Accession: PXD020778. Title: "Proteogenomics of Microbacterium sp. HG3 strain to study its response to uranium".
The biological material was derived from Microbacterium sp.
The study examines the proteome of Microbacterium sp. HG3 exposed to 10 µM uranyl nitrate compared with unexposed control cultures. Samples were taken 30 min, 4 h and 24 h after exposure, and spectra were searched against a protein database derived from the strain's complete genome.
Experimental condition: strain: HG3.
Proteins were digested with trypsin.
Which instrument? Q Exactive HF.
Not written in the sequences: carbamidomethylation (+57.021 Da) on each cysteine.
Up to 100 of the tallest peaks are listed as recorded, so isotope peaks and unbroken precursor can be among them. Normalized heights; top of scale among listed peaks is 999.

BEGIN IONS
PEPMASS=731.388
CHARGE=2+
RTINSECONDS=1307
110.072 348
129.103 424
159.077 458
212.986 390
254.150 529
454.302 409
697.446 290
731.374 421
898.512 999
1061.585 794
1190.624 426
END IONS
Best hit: GTLEYNSSRPPIK
Confidence: 99%
Other possibilities: -
Mods: none
Calculated monoisotopic mass: 1460.7623 Da
Matched intensity: 79%
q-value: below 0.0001
Identified fragments:
m/z 454.302: y4
m/z 697.446: y6
m/z 898.512: y8
m/z 1061.585: y9
m/z 1190.624: y10
m/z 159.077: b2
m/z 129.103: y1-18
m/z 254.150: b3-18